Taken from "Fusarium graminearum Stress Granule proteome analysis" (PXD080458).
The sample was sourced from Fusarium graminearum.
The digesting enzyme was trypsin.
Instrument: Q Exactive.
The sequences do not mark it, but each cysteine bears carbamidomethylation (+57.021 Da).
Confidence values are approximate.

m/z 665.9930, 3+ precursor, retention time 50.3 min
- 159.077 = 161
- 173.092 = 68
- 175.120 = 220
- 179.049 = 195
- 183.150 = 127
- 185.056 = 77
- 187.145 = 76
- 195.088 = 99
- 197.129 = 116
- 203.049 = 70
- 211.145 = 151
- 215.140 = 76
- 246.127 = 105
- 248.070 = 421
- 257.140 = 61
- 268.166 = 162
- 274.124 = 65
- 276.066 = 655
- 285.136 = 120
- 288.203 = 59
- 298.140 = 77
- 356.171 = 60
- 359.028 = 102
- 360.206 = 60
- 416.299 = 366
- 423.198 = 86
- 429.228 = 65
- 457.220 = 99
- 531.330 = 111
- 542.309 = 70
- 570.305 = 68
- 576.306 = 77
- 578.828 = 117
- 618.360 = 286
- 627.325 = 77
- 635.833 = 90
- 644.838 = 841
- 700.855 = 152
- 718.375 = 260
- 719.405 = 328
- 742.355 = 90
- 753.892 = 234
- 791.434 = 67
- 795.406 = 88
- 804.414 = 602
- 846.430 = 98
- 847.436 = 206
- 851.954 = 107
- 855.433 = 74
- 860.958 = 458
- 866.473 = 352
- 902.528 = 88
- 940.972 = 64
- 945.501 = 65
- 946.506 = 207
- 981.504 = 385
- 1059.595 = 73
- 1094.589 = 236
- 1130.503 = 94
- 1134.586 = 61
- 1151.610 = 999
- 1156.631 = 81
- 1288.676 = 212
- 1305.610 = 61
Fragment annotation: {"y(1)+ +R": 175.120, "y(2)+ +L": 288.203, "y(3)+ +K": 416.299, "y(4)+ +D": 531.330, "y(5)+ +S": 618.360, "y(6)+ +T": 719.405, "y(6)++": 360.206, "y(7)+ +F": 866.473, "y(8)+ +D": 981.504, "y(9)+ +L": 1094.589, "y(10)+ +G": 1151.610, "y(10)++": 576.306, "y(11)+ +H": 1288.676, "y(11)++": 644.838, "y(12)++ +F": 718.375, "y(13)++ +A": 753.892, "y(14)++ +T": 804.414, "y(15)++ +L": 860.958, "y(16)++ +C": 940.972, "b(2)+ +N[Deamidated]C": 276.066, "b(10)+": 1130.503, "y(10)-NH3+": 1134.586, "y(11)-H2O++": 635.833, "y(14)-H2O++": 795.406, "y(15)-H2O++": 851.954, "a(2)+": 248.070, "internal-TA": 173.092, "internal-LT-CO": 187.145, "internal-HG": 195.088, "internal-LT-H2O": 197.129, "internal-LT": 215.140, "internal-CL-CO": 246.127, "internal-FH-CO": 257.140, "internal-CL": 274.124, "internal-FH": 285.136, "internal-AFH": 356.171, "internal-HGLD": 423.198, "internal-TAFH": 457.220}
Putative peptide: N[Deamidated]CLTAFHGLDFTSDKLR (very strong, 99%)
Mass error: +2.6 ppm | Intensity explained: 76% | Protein match: Small ribosomal subunit protein eS1 (RPS1, A0A2H3HJP7) | Position in protein: 95-111 | Protein's organism: Gibberella zeae